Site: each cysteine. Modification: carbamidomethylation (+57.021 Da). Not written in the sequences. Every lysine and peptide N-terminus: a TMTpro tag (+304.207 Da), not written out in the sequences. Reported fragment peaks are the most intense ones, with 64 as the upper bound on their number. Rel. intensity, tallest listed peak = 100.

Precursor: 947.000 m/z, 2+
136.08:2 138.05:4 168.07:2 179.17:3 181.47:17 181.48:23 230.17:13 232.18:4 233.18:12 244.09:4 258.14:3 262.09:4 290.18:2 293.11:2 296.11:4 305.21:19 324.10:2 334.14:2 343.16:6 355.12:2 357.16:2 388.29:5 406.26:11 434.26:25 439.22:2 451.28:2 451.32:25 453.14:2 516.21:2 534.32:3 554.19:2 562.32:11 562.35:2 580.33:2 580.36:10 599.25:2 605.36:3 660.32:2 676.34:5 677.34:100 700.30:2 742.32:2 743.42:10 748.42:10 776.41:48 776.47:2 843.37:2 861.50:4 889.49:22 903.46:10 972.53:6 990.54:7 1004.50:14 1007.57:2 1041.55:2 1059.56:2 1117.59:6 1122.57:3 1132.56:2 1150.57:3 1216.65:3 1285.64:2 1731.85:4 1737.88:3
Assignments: {"451.32": "y1", "580.36": "y2", "743.42": "y3", "903.46": "y4", "1004.50": "y5", "1117.59": "y6", "1216.65": "y7", "434.26": "b1", "562.32": "b2", "677.34": "b3", "776.41": "b4", "889.49": "b5", "990.54": "b6", "1150.57": "b7", "562.35": "y2-18", "660.32": "b3-17", "972.53": "b6-18", "1132.56": "b7-18", "406.26": "a1", "534.32": "a2", "748.42": "a4", "861.50": "a5", "1122.57": "a7", "244.09": "QD internal", "262.09": "TC internal", "293.11": "YE internal", "296.11": "CY-28 internal", "324.10": "CY internal", "343.16": "QDV internal", "453.14": "CYE internal", "554.19": "TCYE internal", "136.08": "immonium Y", "305.21": "whole tag"}
Putative peptide: EQDVITCYEK
Estimated confidence: confident
PTMs: only the fixed ones
Elemental formula: C70[13C]14H135N15[15N]4O27S
Intensity explained: 75%
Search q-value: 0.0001

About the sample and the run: Organisms in this study: Homo sapiens and Mus musculus. Proteins were subjected to digestion with trypsin. Instrument and fragmentation method: Orbitrap Eclipse, HCD.